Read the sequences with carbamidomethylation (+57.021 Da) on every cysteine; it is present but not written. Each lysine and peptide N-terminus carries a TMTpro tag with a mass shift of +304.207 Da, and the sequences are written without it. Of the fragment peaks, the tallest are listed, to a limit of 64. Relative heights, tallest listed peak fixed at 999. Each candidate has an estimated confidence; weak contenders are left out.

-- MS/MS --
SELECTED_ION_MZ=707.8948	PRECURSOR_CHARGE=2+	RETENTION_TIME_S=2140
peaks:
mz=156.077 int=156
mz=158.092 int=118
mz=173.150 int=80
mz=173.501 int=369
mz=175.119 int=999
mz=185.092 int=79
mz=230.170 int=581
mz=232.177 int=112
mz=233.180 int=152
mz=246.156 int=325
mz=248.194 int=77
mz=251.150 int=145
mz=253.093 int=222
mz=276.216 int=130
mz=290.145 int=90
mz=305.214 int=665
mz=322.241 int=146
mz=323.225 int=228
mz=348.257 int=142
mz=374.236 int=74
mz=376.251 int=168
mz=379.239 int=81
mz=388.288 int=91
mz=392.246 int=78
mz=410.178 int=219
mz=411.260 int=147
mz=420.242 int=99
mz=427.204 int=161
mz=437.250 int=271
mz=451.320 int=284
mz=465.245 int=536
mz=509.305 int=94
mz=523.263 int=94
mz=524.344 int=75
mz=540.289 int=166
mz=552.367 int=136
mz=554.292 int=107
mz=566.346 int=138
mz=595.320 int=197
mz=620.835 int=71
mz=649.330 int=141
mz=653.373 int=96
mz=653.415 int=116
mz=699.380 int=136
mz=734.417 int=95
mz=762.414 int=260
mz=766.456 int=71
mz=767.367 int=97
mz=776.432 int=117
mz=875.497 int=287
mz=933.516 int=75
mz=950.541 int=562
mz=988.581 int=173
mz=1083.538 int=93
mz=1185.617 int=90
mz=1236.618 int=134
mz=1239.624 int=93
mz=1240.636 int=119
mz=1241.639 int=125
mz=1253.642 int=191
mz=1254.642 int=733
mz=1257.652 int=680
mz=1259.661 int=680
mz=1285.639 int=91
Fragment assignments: 175.12 is y1 +R | 290.15 is y2 +D | 427.20 is y3 +H | 540.29 is y4 +L | 653.37 is y5 +I | 766.46 is y6 +I | 950.54 is y8 +PS | 465.25 is b1 +C | 649.33 is b3 +PS | 762.41 is b4 +I | 875.50 is b5 +I | 988.58 is b6 +L | 620.84 is b8^2 +HD | 158.09 is y1-NH3 | 410.18 is y3-NH3 | 523.26 is y4-NH3 | 933.52 is y8-NH3 | 437.25 is a1 | 734.42 is a4 | 699.38 is parent-NH3^2 | 411.26 is internal-PSII | 524.34 is internal-PSIIL | 305.21 is tag ion
First choice: CPSIILHDR
Confidence: confident
Other contenders: none in contention
Mods: only the fixed ones
Chemical formula: C55[13C]7H104N16[15N]2O17S
Monoisotopic mass: 1413.7723 Da
Bonds covered: 7 of 8
Protein match: Prenylcysteine oxidase 1 (Pcyox1, Q99ML5)
Protein positions: 444-452
Protein's organism: Rattus norvegicus
Observed mass: 1413.775 Da
Stretches of unproven order: P2-S3

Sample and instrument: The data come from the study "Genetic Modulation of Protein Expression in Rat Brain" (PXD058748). Sample: Rattus norvegicus. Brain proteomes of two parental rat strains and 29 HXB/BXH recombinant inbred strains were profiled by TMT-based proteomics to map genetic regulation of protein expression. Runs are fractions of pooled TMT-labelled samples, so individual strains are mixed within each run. Experimental condition: material: whole brain. Protease: trypsin. Fragmentation by HCD; spectra measured on Orbitrap Fusion.